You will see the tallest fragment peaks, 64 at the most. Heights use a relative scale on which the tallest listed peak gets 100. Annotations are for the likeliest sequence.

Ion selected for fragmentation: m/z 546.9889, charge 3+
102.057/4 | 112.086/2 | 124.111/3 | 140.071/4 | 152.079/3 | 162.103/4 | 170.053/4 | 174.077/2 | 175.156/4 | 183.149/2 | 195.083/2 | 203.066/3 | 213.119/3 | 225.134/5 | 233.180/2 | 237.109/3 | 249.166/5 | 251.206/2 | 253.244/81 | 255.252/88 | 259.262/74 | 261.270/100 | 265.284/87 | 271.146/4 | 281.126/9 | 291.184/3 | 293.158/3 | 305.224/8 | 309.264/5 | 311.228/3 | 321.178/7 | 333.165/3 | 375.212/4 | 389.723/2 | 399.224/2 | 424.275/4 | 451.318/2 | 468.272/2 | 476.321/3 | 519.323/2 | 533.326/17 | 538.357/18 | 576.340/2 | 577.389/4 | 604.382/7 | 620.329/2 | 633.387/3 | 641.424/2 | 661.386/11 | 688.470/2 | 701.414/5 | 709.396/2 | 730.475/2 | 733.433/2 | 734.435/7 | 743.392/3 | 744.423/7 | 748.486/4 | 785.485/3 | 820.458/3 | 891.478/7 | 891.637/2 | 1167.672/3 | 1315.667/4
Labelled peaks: 451.318 (y(1)) | 533.326 (b(2)) | 538.357 (y(2)) | 633.387 (a(4)) | 661.386 (b(4)) | 730.475 (y(4)-H2O) | 744.423 (b(5)-H2O) | 748.486 (y(4)) | 891.478 (b(6))
Interpretation: [TMTpro]-LDAGTEPISK[TMTpro] (highly likely)
Elemental formula: C60[13C]14H125N13[15N]4O23
Theoretical neutral mass: 1637.9485 Da
Matched intensity: 11%
Bonds covered: 5 of 9
Measured neutral mass: 1637.945 Da
Order not shown by the fragments: L1-D2, A3-G4, T5-E6, P7-I8

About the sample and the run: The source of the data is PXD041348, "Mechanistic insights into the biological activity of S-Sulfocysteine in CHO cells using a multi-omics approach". The origin of the sample is Cricetulus griseus. Sample conditions: run type: fraction series; strain: CHO-K1 GS; material: cells; extract: tryptic peptides, high pH reversed-phase fraction; fraction: fraction 2. Cleavage enzyme: trypsin. The data come from timsTOF Pro.